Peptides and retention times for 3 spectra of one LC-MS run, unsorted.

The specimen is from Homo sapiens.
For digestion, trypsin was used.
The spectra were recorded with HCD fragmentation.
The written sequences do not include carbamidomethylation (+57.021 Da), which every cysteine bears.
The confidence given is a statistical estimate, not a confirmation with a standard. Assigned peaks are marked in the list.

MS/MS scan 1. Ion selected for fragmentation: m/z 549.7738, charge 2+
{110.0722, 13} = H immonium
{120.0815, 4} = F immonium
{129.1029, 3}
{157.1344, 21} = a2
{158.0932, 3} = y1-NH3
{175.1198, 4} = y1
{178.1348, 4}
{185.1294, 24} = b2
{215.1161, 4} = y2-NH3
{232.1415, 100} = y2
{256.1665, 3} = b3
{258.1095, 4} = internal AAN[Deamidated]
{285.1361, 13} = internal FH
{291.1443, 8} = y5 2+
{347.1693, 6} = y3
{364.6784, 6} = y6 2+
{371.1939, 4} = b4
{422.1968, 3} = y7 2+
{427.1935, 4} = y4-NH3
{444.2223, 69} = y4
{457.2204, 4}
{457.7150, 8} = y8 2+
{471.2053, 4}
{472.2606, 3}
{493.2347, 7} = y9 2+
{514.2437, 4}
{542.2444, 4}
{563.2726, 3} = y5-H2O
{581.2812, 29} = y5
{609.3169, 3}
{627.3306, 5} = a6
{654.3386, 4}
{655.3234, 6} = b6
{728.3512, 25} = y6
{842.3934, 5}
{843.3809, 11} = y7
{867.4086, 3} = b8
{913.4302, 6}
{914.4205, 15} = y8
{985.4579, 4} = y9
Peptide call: LAAN[Deamidated]FHPDGR
How sure: confident
RT: 29.2 min

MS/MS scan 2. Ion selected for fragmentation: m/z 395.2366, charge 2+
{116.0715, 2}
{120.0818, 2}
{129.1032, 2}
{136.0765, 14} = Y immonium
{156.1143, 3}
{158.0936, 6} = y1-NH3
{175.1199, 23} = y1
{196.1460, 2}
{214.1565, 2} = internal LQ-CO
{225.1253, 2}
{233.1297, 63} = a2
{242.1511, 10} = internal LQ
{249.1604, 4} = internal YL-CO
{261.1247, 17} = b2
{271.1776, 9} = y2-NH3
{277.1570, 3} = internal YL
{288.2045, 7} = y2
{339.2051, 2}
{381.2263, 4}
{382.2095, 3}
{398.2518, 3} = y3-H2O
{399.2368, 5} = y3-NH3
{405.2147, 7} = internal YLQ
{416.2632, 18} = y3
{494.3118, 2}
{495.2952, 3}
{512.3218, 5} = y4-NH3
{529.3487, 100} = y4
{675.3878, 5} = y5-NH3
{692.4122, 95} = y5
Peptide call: PYLQLR
How sure: confident
RT: 37.4 min

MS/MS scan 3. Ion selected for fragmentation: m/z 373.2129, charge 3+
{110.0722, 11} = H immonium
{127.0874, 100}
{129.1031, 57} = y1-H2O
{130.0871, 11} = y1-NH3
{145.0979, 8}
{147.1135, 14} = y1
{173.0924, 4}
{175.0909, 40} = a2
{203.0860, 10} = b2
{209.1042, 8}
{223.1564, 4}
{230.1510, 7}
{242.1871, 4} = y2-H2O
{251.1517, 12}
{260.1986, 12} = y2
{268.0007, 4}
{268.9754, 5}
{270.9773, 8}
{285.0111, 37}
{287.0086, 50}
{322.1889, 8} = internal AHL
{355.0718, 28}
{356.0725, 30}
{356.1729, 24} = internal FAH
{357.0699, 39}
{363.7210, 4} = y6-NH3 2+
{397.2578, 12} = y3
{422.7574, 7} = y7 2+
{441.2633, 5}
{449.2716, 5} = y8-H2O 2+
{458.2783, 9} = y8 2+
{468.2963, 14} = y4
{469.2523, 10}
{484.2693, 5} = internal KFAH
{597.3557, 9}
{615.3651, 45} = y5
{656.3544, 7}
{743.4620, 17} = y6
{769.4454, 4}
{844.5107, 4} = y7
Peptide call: AMATKFAHLK
How sure: confident
RT: 29.0 min